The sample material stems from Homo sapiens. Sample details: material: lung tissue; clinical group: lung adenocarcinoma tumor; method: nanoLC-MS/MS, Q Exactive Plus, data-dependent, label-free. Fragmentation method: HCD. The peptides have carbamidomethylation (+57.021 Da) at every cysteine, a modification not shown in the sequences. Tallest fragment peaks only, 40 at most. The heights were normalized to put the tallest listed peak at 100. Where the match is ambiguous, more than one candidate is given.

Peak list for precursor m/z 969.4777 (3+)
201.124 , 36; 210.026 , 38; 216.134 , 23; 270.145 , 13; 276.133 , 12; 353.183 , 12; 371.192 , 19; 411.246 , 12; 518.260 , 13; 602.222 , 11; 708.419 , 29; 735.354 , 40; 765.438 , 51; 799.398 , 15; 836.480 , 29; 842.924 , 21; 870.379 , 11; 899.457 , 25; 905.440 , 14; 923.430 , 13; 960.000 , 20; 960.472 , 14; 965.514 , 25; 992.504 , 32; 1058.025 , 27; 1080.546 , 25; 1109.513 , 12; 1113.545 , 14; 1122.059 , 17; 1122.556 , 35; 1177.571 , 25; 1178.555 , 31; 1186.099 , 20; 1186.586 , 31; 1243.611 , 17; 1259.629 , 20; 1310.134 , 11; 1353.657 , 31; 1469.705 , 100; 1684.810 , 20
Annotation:
411.25 → y3 +VHR
708.42 → y6 +PSI
765.44 → y7 +G
836.48 → y8 +A
965.51 → y9 +E
1080.55 → y10 +D
1243.61 → y11 +Y
1469.71 → y13 +PE
735.35 → y13^2
799.40 → y14^2 +K
1684.81 → y15 +S
842.92 → y15^2
899.46 → y16^2 +I
992.50 → y17^2 +W
1058.03 → y18^2 +M
1122.06 → y19^2 +Q
1186.10 → y20^2 +Q
1259.63 → y21^2 +F
1310.13 → y22^2 +T
1353.66 → y23^2 +S
201.12 → b2 +SL
923.43 → b8
1109.51 → b9 +W
1113.55 → y19-NH3^2
1177.57 → y20-NH3^2
270.15 → b3-H2O
371.19 → b4-H2O
518.26 → b5-H2O
905.44 → b15-NH3^2
216.13 → internal SK
276.13 → internal FQ
1122.56 → y19^2+i
Peptide matches:
* SLSTFQQMWISKPEYDEAGPSIVHR	confident, 99%
Chemical formula: C130H196N34O40S
Share of listed intensity explained: 82%
Order not shown by the fragments: S1-L2, P13-E14, P20-I22, V23-R25